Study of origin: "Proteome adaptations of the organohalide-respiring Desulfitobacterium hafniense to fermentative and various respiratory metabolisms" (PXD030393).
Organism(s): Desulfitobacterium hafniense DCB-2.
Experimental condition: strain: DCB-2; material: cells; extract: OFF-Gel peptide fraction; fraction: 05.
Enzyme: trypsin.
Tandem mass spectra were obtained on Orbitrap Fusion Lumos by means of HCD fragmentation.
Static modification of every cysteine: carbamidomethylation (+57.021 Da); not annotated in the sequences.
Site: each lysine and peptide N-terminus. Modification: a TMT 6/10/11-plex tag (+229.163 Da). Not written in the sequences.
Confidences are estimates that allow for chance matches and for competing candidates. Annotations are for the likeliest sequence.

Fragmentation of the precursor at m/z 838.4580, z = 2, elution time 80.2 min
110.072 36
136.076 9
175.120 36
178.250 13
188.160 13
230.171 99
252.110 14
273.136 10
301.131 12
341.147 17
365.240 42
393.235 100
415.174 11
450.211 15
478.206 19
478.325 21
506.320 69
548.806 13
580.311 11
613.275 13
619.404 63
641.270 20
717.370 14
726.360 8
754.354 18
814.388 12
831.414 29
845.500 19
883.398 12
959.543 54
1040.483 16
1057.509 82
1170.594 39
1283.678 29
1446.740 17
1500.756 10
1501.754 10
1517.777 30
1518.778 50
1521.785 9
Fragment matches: y1 +R 175.120, y4 +YLE 580.311, y5 +H 717.370, y6 +N 831.414, y8 +PE 1057.509, y9 +L 1170.594, y10 +I 1283.678, b1 +Y 393.235, b2 +I 506.320, b3 +L 619.404, b5 +PE 845.500, b6 +N 959.543, b7(2+) +H 548.806, y6-NH3 814.388, y8-NH3 1040.483, a1 365.240, a2 478.325, internal-NH 252.110, internal-HY-CO 273.136, internal-HY 301.131, internal-PEN 341.147, internal-NHY 415.174, internal-PENH 478.206, internal-PENHY 641.270, internal-PENHYL 754.354, Imm-H 110.072, Imm-Y 136.076, tag ion 230.171
Putative IDs: {"YILPENHYLER": "very strong, 99%"}
Calculated mass: 1674.8932 Da
Precursor mass error: +4.9 ppm
Matched intensity: 82%
Cleavages seen: 7 of 10
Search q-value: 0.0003
Source protein: Formate dehydrogenase (Dhaf_1509, B8FP36)
Species: Desulfitobacterium hafniense
Order not fixed by the main ion series: P4-E5, Y8-E10